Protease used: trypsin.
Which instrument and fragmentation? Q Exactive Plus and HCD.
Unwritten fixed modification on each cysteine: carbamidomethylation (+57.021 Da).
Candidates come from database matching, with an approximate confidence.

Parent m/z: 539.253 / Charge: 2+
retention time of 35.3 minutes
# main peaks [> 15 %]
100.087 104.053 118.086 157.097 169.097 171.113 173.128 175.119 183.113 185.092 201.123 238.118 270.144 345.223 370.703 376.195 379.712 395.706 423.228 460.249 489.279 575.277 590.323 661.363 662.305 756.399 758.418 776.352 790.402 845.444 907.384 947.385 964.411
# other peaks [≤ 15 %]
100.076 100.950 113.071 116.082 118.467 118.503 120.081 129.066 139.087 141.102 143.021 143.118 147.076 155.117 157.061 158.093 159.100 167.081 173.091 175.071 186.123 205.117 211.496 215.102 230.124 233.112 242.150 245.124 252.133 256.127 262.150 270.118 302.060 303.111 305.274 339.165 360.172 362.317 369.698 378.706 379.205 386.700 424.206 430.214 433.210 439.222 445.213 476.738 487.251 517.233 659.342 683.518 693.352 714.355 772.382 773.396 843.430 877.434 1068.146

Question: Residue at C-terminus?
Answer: It is arginine (R).

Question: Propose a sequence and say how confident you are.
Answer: LGMNSDDAVR [0.99]

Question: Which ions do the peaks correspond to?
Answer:
104.053,immonium M
143.118,a(2)
158.093,y(1)-NH3
171.113,b(2)
175.119,y(1)
303.111,internal-GMN
345.223,y(3)
460.249,y(4)
575.277,y(5)
662.305,y(6)
776.352,y(7)
907.384,y(8)
947.385,y(9)-NH3
964.411,y(9)

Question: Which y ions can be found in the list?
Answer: y1, y3, y4, y5, y6, y7, y8 and y9.

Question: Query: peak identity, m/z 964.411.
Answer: m/z 964.411 = y(9); the last 9 residues (GMNSDDAVR), charge 1+.